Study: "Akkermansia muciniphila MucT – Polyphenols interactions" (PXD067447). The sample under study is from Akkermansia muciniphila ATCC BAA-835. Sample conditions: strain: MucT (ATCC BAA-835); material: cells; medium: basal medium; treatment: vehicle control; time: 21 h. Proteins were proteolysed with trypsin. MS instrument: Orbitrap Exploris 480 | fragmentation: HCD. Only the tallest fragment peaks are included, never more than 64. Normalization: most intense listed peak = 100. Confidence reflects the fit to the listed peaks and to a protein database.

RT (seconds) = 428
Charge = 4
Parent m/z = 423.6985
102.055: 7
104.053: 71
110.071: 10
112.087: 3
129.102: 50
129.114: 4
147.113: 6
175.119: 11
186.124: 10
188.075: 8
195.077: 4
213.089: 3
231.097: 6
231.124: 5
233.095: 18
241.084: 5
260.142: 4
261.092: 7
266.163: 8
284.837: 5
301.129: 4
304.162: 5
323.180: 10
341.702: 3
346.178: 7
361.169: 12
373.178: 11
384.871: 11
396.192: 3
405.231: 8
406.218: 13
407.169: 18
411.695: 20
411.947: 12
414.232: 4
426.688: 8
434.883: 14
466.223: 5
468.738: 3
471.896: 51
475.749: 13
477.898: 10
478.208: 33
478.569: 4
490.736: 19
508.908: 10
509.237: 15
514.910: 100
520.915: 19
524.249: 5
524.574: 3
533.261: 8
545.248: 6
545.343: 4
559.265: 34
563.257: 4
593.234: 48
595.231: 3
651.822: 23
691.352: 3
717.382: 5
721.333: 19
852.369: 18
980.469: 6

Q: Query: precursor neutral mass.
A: 1690.765 Da, obtained as 4 × (m/z − 1.00728).

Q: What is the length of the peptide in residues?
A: A total of 14 residues.

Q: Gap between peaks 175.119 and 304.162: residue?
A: Observed 129.043, residue mass 129.043, matched to glutamate (E).

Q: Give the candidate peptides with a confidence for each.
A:
1) MEEGKHKMKDACER	0.99

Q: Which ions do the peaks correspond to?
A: 102.055 imm. E | 104.053 imm. M | 110.071 imm. H | 112.087 imm. R-NH3 | 129.114 imm. R | 175.119 y1 | 186.124 int(GK) | 231.097 y4-NH3^2 | 233.095 a2 | 260.142 int(KM) | 261.092 b2 | 266.163 int(KH) | 304.162 y2 | 323.180 int(GKH) | 361.169 y6^2 | 373.178 y9^3 | 407.169 y3 | 411.695 b7-H2O^2 | 426.688 y7^2 | 434.883 y11^3 | 477.898 y12^3 | 478.208 y4 | 490.736 y8^2 | 520.915 y13^3 | 559.265 y9^2 | 593.234 y5 | 651.822 y11^2 | 721.333 y6 | 852.369 y7 | 980.469 y8

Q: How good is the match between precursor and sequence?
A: The error is +3.5 ppm, given a calculated m/z of 423.6970.

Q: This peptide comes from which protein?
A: Uncharacterized protein (Amuc_0883, B2UQI1), residues 23 to 36.

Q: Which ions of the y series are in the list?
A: y1, y2, y3, y4, y5, y6, y7, y8, y9, y11, y12 and y13.

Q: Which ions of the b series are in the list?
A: b2.